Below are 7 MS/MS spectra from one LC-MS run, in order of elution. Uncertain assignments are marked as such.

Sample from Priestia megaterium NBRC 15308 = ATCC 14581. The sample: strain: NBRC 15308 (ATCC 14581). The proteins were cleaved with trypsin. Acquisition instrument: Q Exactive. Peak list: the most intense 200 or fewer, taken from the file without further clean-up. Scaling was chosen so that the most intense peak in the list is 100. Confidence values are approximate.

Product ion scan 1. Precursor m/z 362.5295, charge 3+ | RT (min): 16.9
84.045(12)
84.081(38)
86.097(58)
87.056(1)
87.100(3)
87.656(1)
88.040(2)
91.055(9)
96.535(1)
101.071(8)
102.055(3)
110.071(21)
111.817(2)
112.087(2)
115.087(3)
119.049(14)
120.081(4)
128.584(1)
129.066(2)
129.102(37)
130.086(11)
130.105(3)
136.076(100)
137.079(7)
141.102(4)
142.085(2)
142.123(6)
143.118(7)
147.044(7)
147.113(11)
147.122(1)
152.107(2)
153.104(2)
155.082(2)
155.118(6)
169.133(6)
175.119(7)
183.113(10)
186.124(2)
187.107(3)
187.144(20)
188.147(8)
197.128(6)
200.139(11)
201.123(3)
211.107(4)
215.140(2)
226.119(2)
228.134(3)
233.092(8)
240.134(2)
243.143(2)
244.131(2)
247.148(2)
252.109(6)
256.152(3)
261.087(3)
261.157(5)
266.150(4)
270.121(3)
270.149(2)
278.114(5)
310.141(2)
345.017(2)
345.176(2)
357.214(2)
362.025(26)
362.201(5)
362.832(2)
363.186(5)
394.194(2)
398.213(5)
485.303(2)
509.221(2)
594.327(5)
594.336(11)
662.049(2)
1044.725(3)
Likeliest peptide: YNITPVHNK - medium
Fragment ions: 84.081 immonium K-17, 86.097 immonium L/I, 87.056 immonium N, 87.100 immonium L/I 13C, 110.071 immonium H, 129.102 y1-18, 130.086 y1-17, 130.105 y1-18 13C, 136.076 immonium Y, 137.079 immonium Y 13C, 147.113 y1, 169.133 int. PV-28, 187.144 int. IT-28, 197.128 int. PV, 200.139 int. NI-28, 215.140 int. IT, 228.134 int. NI, 243.143 y2-18, 244.131 y2-17, 252.109 int. HN, 261.087 b2-17, 261.157 y2, 278.114 b2, 398.213 y3, 594.336 y5

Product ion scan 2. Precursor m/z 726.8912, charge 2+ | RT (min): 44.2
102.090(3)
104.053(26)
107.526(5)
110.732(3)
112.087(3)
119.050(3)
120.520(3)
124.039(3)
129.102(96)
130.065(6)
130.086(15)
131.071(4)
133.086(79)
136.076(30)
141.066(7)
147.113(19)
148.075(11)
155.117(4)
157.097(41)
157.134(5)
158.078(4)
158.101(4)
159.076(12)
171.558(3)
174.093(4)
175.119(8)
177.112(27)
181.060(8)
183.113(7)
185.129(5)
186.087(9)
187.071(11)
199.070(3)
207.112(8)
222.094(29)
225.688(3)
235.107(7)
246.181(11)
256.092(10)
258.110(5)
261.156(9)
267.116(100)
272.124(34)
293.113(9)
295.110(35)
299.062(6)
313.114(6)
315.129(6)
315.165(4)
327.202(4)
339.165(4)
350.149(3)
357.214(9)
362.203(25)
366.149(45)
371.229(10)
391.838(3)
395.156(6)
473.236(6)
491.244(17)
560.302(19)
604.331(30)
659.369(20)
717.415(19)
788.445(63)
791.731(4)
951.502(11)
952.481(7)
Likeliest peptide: unassigned

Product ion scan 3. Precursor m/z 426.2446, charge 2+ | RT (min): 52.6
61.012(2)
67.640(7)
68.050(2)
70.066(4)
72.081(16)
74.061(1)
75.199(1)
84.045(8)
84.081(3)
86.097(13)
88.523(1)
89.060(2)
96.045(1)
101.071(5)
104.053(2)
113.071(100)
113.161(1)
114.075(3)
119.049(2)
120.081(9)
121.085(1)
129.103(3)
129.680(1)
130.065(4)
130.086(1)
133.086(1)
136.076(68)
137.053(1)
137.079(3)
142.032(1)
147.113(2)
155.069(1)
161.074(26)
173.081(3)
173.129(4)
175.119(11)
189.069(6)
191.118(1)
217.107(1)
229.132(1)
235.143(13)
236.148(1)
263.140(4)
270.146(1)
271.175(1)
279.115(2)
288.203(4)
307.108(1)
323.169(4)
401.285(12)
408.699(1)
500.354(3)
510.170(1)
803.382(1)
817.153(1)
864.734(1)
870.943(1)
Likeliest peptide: GMYVLIR - fairly high
Precursor mass error: +1.4 ppm
Cleavages seen: 5 of 6
Order not shown by the fragments: G1-M2
Fragment ions: 72.081 immonium V, 86.097 immonium L/I, 104.053 immonium M, 136.076 immonium Y, 137.079 immonium Y 13C, 161.074 a2, 175.119 y1, 189.069 b2, 235.143 int. YV-28, 236.148 int. YV-28 13C, 263.140 int. YV, 271.175 y2-17, 288.203 y2, 401.285 y3, 500.354 y4

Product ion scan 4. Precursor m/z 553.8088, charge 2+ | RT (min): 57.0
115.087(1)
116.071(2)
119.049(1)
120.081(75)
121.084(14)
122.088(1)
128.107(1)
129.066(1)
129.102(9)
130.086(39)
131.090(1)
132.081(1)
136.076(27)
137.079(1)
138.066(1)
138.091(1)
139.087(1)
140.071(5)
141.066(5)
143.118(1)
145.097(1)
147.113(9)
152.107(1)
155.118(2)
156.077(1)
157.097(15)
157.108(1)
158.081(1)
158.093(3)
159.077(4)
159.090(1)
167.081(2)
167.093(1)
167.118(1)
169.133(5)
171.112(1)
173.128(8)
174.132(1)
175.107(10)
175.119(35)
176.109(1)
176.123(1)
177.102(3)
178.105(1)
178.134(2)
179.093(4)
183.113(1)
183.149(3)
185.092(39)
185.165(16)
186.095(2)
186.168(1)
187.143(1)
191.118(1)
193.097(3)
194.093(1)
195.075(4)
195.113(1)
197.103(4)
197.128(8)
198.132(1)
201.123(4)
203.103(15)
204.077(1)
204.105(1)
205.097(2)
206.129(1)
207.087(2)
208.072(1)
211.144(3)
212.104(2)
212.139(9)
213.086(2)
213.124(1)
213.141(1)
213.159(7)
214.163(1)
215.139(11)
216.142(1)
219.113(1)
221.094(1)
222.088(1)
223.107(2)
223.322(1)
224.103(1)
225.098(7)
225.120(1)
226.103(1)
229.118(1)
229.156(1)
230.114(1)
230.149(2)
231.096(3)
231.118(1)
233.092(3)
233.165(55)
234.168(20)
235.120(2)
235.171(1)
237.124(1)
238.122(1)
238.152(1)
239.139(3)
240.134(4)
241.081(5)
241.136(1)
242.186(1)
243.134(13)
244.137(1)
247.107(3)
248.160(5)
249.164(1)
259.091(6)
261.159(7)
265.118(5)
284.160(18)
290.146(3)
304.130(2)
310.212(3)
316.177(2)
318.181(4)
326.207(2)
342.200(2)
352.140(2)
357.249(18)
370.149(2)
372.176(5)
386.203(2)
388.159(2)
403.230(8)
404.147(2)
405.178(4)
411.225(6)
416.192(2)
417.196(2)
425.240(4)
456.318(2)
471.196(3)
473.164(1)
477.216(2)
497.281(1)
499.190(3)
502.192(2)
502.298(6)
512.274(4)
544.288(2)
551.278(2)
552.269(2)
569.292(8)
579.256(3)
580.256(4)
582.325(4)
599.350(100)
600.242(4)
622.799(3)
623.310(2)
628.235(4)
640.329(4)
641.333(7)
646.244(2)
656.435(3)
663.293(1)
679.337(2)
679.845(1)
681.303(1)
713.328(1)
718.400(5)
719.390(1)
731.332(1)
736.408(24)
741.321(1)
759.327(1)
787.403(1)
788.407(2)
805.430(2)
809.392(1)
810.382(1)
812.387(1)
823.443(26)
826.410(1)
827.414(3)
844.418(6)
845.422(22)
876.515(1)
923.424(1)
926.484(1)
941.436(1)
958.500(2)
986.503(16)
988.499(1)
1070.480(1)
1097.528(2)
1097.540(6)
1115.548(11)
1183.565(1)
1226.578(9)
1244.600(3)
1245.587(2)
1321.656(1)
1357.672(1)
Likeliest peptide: ETGYSLVPLK - low
Fragment ions: 129.102 y1-18, 130.086 y1-17, 131.090 y1-17 13C, 136.076 immonium Y, 137.079 immonium Y 13C, 147.113 y1, 203.103 a2, 204.105 a2 13C, 213.086 b2-18, 231.096 b2, 242.186 y2-18, 357.249 y3, 456.318 y4, 656.435 y6, 876.515 y8
Looks chimeric with: TTVLEEYSHPVLDR [z=3] - 175.119 y1, 290.146 y2, 403.230 y3, 502.298 y4, 599.350 y5, 736.408 y6, 823.443 y7, 986.503 y8, 1115.548 y9, 1357.672 y11

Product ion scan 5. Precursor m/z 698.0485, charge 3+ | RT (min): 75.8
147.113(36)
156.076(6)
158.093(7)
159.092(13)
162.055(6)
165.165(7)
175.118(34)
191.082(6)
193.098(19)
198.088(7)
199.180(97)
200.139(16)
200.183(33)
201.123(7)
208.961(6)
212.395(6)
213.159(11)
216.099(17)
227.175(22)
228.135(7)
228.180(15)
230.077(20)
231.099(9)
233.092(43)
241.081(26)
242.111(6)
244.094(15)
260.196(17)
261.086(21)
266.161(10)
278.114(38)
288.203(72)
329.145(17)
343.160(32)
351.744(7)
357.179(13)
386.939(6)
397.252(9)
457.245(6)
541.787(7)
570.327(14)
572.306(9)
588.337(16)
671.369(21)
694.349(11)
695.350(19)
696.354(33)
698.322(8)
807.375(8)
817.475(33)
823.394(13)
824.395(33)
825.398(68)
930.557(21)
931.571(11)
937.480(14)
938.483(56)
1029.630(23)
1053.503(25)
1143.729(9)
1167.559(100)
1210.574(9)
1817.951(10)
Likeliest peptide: YNTNTNELLVLTKNDVIK - fairly high
Precursor mass error: +1.2 ppm
Cleavages seen: 7 of 17
Order not shown by the fragments: Y1-N2, T3-L9, T12-K13, N14-V16
Fragment ions: 147.113 y1, 260.196 y2, 261.086 b2-17, 278.114 b2, 570.327 y5-18, 588.337 y5, 817.475 y7, 930.557 y8, 1029.630 y9

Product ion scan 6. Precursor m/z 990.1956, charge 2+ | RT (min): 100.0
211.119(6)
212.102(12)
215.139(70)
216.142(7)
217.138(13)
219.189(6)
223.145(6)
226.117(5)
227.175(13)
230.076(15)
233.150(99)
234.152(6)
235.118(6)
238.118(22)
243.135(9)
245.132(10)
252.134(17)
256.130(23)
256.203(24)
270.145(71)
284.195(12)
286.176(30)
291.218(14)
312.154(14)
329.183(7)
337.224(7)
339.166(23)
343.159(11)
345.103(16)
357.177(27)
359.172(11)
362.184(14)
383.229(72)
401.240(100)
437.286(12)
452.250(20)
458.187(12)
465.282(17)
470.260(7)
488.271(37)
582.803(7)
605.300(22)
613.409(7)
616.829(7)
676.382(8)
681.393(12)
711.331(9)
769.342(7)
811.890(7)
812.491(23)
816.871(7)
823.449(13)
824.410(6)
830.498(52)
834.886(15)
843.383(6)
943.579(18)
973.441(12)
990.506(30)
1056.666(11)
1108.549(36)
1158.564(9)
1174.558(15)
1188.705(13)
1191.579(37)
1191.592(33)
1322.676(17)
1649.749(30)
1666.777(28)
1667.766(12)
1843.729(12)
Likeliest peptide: no peptide assigned

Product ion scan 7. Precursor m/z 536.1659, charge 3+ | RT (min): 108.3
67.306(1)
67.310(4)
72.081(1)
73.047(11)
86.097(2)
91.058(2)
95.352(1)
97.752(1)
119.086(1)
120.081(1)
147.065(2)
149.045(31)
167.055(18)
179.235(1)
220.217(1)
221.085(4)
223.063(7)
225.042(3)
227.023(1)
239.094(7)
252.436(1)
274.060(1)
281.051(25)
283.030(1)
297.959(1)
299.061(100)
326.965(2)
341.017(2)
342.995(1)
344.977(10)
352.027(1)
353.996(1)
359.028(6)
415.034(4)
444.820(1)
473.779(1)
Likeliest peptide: not identified